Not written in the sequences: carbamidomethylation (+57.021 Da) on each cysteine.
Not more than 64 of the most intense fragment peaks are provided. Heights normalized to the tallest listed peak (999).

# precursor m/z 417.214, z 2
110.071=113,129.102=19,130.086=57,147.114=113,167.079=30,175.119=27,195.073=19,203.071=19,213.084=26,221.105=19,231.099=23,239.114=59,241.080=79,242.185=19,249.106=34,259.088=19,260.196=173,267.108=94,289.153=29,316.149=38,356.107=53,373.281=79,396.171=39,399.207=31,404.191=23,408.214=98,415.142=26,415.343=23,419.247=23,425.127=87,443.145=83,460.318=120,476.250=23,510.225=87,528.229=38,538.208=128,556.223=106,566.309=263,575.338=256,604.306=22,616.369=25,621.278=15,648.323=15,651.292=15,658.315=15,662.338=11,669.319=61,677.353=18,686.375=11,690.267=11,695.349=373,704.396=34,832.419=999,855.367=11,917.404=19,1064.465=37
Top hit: EEDSIIK [secure]
PTMs: none
Share of listed intensity explained: 34%
Bonds covered: 6 of 6
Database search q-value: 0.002
Measured neutral mass: 832.413 Da
Order not shown by the fragments: none
Fragment ions:
110.071=113 = none,129.102=19 = y1-H2O,130.086=57 = y1-NH3,147.114=113 = y1,167.079=30 = none,175.119=27 = none,195.073=19 = none,203.071=19 = none,213.084=26 = none,221.105=19 = none,231.099=23 = a2,239.114=59 = none,241.080=79 = b2-H2O,242.185=19 = y2-H2O,249.106=34 = none,259.088=19 = b2,260.196=173 = y2,267.108=94 = none,289.153=29 = none,316.149=38 = int(DSI),356.107=53 = b3-H2O,373.281=79 = y3,396.171=39 = none,399.207=31 = none,404.191=23 = none,408.214=98 = precursor-H2O++,415.142=26 = none,415.343=23 = none,419.247=23 = none,425.127=87 = none,443.145=83 = b4-H2O,460.318=120 = y4,476.250=23 = none,510.225=87 = none,528.229=38 = none,538.208=128 = none,556.223=106 = b5-H2O,566.309=263 = none,575.338=256 = y5,604.306=22 = none,616.369=25 = none,621.278=15 = none,648.323=15 = none,651.292=15 = none,658.315=15 = none,662.338=11 = none,669.319=61 = b6-H2O,677.353=18 = none,686.375=11 = y6-H2O,690.267=11 = none,695.349=373 = none,704.396=34 = y6,832.419=999 = none,855.367=11 = none,917.404=19 = none,1064.465=37 = none

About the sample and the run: Enzyme used for proteolysis: trypsin.